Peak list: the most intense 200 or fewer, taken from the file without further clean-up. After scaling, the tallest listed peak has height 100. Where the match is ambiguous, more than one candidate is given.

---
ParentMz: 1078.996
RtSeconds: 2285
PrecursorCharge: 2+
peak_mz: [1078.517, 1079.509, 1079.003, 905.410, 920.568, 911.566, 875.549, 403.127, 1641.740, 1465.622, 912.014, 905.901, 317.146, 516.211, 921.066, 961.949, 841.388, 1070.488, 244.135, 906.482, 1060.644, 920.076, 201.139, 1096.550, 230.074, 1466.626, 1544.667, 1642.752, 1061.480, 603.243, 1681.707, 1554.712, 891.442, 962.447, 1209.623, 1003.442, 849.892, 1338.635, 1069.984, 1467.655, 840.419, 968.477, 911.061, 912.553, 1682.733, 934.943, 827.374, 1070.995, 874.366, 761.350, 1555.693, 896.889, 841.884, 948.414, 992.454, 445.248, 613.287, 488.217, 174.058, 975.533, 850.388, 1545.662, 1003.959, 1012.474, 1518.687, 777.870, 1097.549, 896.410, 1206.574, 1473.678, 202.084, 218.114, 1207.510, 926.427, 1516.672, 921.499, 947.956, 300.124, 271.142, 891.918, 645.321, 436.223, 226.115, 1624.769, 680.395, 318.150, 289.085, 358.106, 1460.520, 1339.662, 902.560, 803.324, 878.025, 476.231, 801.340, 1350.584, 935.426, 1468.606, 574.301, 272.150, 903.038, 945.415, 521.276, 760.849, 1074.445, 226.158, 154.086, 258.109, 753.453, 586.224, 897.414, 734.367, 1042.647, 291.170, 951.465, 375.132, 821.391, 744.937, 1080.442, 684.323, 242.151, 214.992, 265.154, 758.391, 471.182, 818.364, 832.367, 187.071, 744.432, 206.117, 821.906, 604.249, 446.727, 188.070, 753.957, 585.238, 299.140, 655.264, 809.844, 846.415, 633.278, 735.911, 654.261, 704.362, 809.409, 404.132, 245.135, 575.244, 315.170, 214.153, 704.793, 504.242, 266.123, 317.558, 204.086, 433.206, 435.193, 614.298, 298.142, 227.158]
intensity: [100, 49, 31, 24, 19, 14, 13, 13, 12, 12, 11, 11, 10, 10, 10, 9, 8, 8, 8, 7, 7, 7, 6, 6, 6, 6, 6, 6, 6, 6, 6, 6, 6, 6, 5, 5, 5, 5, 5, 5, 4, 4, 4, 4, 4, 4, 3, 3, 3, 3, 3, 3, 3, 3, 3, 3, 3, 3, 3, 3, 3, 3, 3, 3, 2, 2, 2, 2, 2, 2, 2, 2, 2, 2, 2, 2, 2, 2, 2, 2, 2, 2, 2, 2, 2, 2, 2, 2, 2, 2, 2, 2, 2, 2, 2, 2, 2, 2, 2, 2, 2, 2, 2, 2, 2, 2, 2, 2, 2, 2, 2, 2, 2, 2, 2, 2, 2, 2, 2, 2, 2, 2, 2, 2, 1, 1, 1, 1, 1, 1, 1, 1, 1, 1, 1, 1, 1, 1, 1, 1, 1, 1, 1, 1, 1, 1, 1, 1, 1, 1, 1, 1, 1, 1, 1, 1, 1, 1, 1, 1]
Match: [+42.0106]-MDNLSSEEIQQRAHQITD
Chance of being right: 0.99
Monoisotopic mass: 2155.9804 Da; Intensity explained: 25%; Cleavages seen: 16 of 17; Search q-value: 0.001; From protein: Synaptosomal-associated protein 23 (SNAP23, O00161); Species: Homo sapiens; Order not shown by the fragments: none
Assigned peaks: 476.231: y4; 613.287: y5; 684.323: y6; 840.419: y7; 968.477: y8; 1096.550: y9; 1209.623: y10; 734.367: y12^2; 777.870: y13^2; 821.391: y14^2; 934.943: y16^2; 992.454: y17^2; 174.058: b1; 289.085: b2; 403.127: b3; 516.211: b4; 603.243: b5; 1473.678: b12; 1544.667: b13; 841.388: b14^2; 905.410: b15^2; 961.949: b16^2; 1012.474: b17^2; 951.465: y8-NH3; 1624.769: y14-NH3; 926.427: y16-NH3^2; 585.238: b5-H2O; 586.224: b5-NH3; 832.367: b14-H2O^2; 896.410: b15-H2O^2; 896.889: b15-NH3^2; 1003.959: b17-NH3^2; 375.132: a3; 488.217: a4; 575.244: a5; 1069.984: prec-H2O^2; 1070.488: prec-NH3^2; 404.132: b3 13C; 604.249: b5 13C; 841.884: b14^2 13C; 962.447: b16^2 13C; 1070.995: prec-NH3^2 13C; 1097.549: y9 13C; 1545.662: b13 13C

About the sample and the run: The sample derives from Homo sapiens. Healthy donors gave serum before a meal and 3, 5, 7 and 9 h after a meal to follow how microbiota-derived (non-human) peptides in the bloodstream change over time after food intake. Serum peptidomes were searched against a combined human and human-microbiota protein database. Sample details: material: blood serum; clinical group: healthy; extract: endogenous peptides (below 10 kDa ultrafiltrate, C18 desalted). Enzyme: none (no digestion step). Analysis was carried out on Q Exactive HF.